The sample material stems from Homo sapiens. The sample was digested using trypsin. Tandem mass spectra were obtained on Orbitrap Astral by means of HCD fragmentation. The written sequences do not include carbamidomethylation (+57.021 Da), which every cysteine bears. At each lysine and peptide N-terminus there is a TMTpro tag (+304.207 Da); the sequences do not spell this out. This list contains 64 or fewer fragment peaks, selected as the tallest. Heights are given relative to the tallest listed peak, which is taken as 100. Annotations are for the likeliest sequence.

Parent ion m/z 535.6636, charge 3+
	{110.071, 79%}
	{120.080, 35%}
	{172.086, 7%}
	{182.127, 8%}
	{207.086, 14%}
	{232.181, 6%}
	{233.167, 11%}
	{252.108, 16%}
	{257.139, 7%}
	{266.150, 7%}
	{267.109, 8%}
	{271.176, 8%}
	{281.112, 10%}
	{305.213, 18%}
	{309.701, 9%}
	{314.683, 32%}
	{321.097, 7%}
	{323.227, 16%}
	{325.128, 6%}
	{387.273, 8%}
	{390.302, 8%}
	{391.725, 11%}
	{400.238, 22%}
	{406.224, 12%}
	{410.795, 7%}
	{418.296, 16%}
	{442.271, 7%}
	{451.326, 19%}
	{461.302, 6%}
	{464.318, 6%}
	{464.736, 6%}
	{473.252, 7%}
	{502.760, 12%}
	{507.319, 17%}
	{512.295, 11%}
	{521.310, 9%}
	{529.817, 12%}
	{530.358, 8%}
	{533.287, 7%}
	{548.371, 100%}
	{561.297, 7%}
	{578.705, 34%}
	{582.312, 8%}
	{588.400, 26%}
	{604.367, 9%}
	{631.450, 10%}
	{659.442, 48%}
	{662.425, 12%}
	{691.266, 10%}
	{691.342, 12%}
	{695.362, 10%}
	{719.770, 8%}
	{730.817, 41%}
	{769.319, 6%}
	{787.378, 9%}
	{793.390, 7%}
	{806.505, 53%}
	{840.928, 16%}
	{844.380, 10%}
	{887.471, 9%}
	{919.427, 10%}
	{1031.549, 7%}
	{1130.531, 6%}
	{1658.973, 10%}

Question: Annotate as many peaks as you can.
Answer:
  548.371 y2
  110.071 H immonium
  806.505 b5
  659.442 b4
  120.080 F immonium
  588.400 b3
  400.238 y4(2+)
  451.326 y1
  305.213 tag ion
  418.296 b1
  252.108 internal HN
  662.425 y3
  391.725 y4-17(2+)
  390.302 a1
  530.358 y2-18

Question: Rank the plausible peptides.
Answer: LLGAFHNPK (confidence 99%)

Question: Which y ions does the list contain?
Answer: y1, y2, y3 and y4.

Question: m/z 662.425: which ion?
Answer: At m/z 662.425: y3, corresponding to the last 3 residues (NPK), charge 1+.

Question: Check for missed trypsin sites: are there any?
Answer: The peptide contains none.

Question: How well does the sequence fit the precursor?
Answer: Calc. m/z 535.6638, error -0.4 ppm.